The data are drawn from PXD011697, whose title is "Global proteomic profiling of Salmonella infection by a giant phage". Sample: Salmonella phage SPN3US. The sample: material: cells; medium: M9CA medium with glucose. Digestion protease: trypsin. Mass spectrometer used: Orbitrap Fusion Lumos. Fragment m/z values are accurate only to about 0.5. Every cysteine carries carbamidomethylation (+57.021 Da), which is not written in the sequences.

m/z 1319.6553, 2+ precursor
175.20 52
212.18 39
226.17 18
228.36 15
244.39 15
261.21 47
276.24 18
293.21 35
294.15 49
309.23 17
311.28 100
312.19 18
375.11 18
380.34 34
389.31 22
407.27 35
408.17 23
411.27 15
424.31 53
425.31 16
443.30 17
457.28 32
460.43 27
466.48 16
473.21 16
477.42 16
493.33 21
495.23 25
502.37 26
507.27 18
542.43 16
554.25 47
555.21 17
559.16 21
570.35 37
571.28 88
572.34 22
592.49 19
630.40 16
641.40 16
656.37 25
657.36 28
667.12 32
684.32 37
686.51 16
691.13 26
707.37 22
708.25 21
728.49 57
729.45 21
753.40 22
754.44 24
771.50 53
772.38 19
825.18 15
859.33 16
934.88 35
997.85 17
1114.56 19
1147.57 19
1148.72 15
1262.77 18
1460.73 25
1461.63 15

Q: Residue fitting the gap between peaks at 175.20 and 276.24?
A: The gap is 101.04, which matches threonine (T), residue mass 101.05.

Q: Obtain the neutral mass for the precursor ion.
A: 2637.296 Da, which is the difference m/z − 1.00728 multiplied by 2.

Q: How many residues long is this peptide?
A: Length: 25 residues.

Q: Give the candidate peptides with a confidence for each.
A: {"NPVLM(ox)LSPGPGVPSEAGCMPELLTR": 0.99}

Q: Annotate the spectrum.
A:
| m/z | ion |
|---|---|
| 175.20 | y1 |
| 276.24 | y2 |
| 389.31 | y3 |
| 502.37 | y4 |
| 728.49 | y6 |
| 1147.57 | y10 |
| 1460.73 | y13 |
| 934.88 | y18++ |
| 1262.77 | y24++ |
| 212.18 | b2 |
| 311.28 | b3 |
| 424.31 | b4 |
| 571.28 | b5 |
| 684.32 | b6 |
| 771.50 | b7 |
| 293.21 | b3-H2O |
| 294.15 | b3-NH3 |
| 407.27 | b4-NH3 |
| 554.25 | b5-NH3 |
| 753.40 | b7-H2O |
| 754.44 | b7-NH3 |
| 656.37 | a6 |
| 425.31 | b4 M+1 |
| 555.21 | b5-NH3 M+1 |
| 572.34 | b5 M+1 |
| 729.45 | y6 M+1 |
| 772.38 | b7 M+1 |
| 1148.72 | y10 M+1 |
| 1461.63 | y13 M+1 |

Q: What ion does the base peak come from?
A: m/z 311.28 is due to b3, that is, the first 3 residues (NPV), charge 1+.

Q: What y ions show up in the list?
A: y1, y2, y3, y4, y6, y10, y13, y18 and y24.

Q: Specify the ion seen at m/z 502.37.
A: m/z 502.37 is assigned as y4, that is, the last 4 residues (LLTR), charge 1+.